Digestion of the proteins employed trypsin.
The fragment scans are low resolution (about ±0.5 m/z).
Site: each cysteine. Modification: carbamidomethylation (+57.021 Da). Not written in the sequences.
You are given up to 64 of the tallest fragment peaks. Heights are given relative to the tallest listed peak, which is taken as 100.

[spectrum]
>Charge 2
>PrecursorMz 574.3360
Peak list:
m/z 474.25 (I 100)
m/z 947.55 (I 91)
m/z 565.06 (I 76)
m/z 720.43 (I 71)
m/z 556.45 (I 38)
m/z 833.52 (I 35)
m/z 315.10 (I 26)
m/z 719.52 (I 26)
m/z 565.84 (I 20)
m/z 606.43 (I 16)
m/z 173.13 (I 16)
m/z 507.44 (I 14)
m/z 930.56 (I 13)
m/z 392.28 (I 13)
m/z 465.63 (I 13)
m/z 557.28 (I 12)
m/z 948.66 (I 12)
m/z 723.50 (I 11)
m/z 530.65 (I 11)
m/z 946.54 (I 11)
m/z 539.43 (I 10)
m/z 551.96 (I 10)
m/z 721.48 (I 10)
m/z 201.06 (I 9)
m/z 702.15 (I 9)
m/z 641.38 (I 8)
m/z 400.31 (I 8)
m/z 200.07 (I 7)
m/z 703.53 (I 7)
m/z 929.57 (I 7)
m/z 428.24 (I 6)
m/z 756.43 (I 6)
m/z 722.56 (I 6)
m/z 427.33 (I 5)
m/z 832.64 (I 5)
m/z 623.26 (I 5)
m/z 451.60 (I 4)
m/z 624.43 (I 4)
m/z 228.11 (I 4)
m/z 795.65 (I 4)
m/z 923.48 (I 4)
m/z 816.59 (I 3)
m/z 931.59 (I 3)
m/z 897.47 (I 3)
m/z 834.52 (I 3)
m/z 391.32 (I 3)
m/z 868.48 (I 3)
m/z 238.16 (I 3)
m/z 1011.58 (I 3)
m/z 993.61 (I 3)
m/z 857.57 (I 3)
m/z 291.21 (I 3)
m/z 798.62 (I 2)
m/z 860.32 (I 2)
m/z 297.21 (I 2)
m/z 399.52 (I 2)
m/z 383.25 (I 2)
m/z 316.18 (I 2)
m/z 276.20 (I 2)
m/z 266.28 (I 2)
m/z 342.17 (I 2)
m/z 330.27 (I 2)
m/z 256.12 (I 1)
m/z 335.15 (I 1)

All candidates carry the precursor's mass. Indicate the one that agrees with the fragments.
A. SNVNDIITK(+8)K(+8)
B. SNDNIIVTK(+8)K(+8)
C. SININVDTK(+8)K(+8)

Best fit: C

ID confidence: very strong, 99%
Fragment ions: 173.13 a2; 201.06 b2; 291.21 y2; 297.21 b3-H2O; 315.10 b3; 392.28 y3; 400.31 a4; 428.24 b4; 474.25 y8(2+); 507.44 y4; 565.06 prec-H2O(2+); 606.43 y5; 623.26 b6-H2O; 641.38 b6; 720.43 y6; 721.48 y6 M+1; 756.43 b7; 833.52 y7; 834.52 y7 M+1; 857.57 b8; 929.57 y8-H2O; 930.56 y8-NH3; 931.59 y8-NH3 M+1; 947.55 y8; 948.66 y8 M+1; 993.61 b9